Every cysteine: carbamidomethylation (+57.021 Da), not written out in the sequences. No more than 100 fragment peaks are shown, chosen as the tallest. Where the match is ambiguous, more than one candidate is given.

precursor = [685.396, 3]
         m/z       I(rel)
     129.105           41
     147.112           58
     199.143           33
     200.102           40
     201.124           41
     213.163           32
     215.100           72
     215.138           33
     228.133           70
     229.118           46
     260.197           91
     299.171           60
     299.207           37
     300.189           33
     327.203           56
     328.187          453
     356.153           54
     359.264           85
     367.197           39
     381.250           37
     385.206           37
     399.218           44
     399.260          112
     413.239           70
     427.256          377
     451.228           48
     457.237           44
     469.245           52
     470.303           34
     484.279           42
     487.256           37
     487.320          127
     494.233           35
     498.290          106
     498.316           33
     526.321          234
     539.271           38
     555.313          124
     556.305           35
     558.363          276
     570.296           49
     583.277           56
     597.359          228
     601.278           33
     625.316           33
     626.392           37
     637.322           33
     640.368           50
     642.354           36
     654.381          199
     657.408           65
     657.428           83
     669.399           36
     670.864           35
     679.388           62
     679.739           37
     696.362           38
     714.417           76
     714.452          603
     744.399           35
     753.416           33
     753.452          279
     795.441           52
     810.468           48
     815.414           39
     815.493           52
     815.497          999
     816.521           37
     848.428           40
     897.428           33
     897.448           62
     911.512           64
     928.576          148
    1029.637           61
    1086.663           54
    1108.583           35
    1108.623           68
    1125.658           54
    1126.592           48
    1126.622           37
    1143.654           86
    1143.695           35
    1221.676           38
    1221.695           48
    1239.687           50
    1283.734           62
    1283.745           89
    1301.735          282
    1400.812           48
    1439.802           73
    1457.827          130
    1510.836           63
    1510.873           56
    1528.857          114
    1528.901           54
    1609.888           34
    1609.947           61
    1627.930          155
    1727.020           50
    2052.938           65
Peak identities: 147.112 = y1+ +K, 260.197 = y2+ +I, 359.264 = y3+ +V, 487.320 = y4+ +Q, 558.363 = y5+ +A, 657.428 = y6+ +V, 714.452 = y7+ +G, 815.497 = y8+ +T, 928.576 = y9+ +I, 1029.637 = y10+ +T, 1086.663 = y11+ +G, 1143.654 = y12+ +G, 1301.735 = y14+ +GT, 1400.812 = y15+ +V, 1457.827 = y16+ +G, 1528.857 = y17+ +A, 1627.930 = y18+ +V, 1727.020 = y19+ +V, 215.100 = b2+ +VD, 328.187 = b3+ +I, 427.256 = b4+ +V, 526.321 = b5+ +V, 597.359 = b6+ +A, 654.381 = b7+ +G, 753.452 = b8+ +V, 810.468 = b9+ +G, 911.512 = b10+ +T, 1126.622 = b13+ +GGT, 1239.687 = b14+ +I, 129.105 = y1-H2O+, 470.303 = y4-NH3+, 1125.658 = y12-H2O+, 1283.734 = y14-H2O+, 642.354 = y14-H2O++, 1439.802 = y16-H2O+, 1510.873 = y17-H2O+, 1609.947 = y18-H2O+, 1108.583 = b13-H2O+, 1221.676 = b14-H2O+, 300.189 = a3+, 399.260 = a4+, 626.392 = a7+, 679.388 = precursor-H2O+++, 679.739 = precursor-NH3+++, 199.143 = int(VV), 200.102 = int(AQ), 201.124 = int(DI-CO), 213.163 = int(IV), 215.138 = int(TI), 228.133 = int(QV), 229.118 = int(DI), 299.171 = int(VAQ), 327.203 = int(VVAG)
Candidate: VDIVVAGVGTGGTITGVAQVIK, 99%
Modifications: none; Elemental formula: C91H160N24O29; Explained intensity: 74%; Bond coverage: 20 of 21; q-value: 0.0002; Neutral mass: 2053.166 Da; Order not fixed by the main ion series: V1-D2

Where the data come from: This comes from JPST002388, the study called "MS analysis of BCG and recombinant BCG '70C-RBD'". The protein sample was treated with trypsin for digestion. Data were collected on TripleTOF 5600.